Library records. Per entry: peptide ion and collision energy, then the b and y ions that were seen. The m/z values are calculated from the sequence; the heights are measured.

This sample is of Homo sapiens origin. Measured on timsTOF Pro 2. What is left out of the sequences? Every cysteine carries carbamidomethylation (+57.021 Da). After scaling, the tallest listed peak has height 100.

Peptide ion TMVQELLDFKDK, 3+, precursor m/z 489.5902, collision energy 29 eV
233.095	100	b(2)
390.235	81	y(3)
537.303	68	y(4)
568.303	93	y(9)^2
589.265	65	b(5)
617.838	93	y(10)^2
652.330	60	y(5)
683.358	8	y(11)^2
878.498	87	y(7)
1007.541	54	y(8)
1135.599	62	y(9)

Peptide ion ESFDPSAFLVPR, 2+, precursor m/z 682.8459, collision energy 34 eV
272.172	99	y(2)
371.240	50	y(3)
479.177	90	b(4)
702.430	75	y(6)
734.299	63	b(7)
789.462	74	y(7)
886.515	100	y(8)
1001.541	33	y(9)
1148.610	40	y(10)

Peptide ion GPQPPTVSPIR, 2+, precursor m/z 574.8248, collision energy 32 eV
283.140	25	b(3)
288.203	20	y(2)
380.193	36	b(4)
385.256	26	y(3)
472.288	28	y(4)
571.356	21	y(5)
672.404	15	y(6)
769.457	59	y(7)
866.509	100	y(8)
994.568	26	y(9)

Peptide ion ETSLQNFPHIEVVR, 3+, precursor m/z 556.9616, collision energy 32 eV
373.256	32	y(3)
425.251	36	y(7)^2
498.785	100	y(8)^2
502.298	44	y(4)
555.806	44	y(9)^2
615.382	25	y(5)
676.378	42	y(11)^2
719.894	5	y(12)^2
752.441	17	y(6)
849.494	42	y(7)
1110.605	10	y(9)

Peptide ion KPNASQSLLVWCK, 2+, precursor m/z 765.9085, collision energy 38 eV
226.155	59	b(2)
307.143	49	y(2)
411.235	100	b(4)
493.223	71	y(3)
498.267	48	b(5)
592.291	71	y(4)
713.358	68	b(7)
818.459	15	y(6)
826.442	48	b(8)
905.491	50	y(7)
939.526	34	b(9)
1038.594	67	b(10)
1120.582	47	y(9)
1191.619	35	y(10)
1224.674	14	b(11)
1305.662	50	y(11)

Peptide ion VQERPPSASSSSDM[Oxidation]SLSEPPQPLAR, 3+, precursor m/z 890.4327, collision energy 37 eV
246.156	67	y(2)
389.732	100	y(7)^2
456.293	54	y(4)
513.278	44	b(4)
597.828	20	y(11)^2
664.807	56	b(13)^2
681.404	37	y(6)
778.457	38	y(7)
781.841	35	b(15)^2
838.383	40	b(16)^2
865.453	30	b(8)
952.485	60	b(9)
994.532	22	y(9)
1126.549	45	b(11)
1194.648	41	y(11)

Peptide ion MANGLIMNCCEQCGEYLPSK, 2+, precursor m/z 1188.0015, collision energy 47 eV
317.128	10	b(3)
331.198	100	y(3)
374.149	47	b(4)
444.282	36	y(4)
487.233	50	b(5)
600.317	37	b(6)
731.358	61	b(7)
793.409	28	y(7)
1081.498	29	y(9)
1210.541	29	y(10)

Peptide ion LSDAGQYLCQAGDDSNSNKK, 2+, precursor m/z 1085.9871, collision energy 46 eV
590.326	74	y(5)
677.358	72	y(6)
735.331	7	b(7)
848.415	88	b(8)
964.433	44	y(9)
1008.445	100	b(9)
1035.470	62	y(10)
1136.504	38	b(10)
1163.529	54	y(11)
1599.707	35	y(14)

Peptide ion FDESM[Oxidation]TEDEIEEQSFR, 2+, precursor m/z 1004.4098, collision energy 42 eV
392.145	54	b(3)
479.177	42	b(4)
626.213	99	b(5)
666.321	57	y(5)
727.260	84	b(6)
795.363	85	y(6)
908.447	100	y(7)
971.330	37	b(8)
1037.490	26	y(8)
1152.517	16	y(9)

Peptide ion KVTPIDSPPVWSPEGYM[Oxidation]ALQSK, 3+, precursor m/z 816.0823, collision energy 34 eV
329.218	83	b(3)
362.203	66	y(3)
475.287	24	y(4)
517.798	40	b(10)^2
539.355	42	b(5)
546.325	76	y(5)
570.274	49	y(10)^2
610.837	56	b(11)^2
613.790	73	y(11)^2
654.353	35	b(12)^2
654.382	43	b(6)
706.829	52	y(12)^2
741.414	41	b(7)
804.890	100	y(14)^2
913.445	43	y(8)
1034.588	50	b(10)
1042.487	33	y(9)
1059.514	61	y(19)^2
1107.051	85	b(20)^2
1139.540	58	y(10)
1220.667	42	b(11)
1307.699	24	b(12)